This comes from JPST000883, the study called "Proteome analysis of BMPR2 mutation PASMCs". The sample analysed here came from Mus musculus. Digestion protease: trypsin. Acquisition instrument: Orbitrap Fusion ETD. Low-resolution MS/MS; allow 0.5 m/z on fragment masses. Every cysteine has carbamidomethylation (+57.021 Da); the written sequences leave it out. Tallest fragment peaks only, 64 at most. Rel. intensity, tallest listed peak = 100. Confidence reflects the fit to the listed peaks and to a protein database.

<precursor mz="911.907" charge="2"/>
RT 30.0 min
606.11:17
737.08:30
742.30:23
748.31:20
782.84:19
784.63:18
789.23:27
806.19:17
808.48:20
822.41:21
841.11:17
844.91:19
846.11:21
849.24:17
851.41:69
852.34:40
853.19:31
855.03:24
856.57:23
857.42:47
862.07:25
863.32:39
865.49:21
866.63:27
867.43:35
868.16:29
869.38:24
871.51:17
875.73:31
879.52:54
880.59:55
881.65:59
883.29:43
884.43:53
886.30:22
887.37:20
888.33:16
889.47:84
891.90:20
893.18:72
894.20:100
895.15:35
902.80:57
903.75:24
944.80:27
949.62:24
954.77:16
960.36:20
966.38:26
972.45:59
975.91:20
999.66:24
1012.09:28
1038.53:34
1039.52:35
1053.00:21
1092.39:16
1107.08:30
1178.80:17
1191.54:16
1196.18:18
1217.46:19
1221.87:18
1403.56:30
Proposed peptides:
1. NSLGVRDDDNMGECLK 0.99
Modified residues: only the fixed ones
Formula: C71H119N23O29S2
Monoisotopic mass: 1821.7985 Da
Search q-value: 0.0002
Neutral mass: 1821.799 Da
Order not shown by the fragments: S2-D7, N10-M11, G12-E13, C14-K16
Fragment matches: y_7 (851.41), b_9 (972.45), parent-H2O 2+ (902.80), b_8 (857.42), y_7 13C (852.34), b_13 (1403.56), y_8 (966.38), y_15 2+ (855.03), b_7 (742.30), b_11 (1217.46)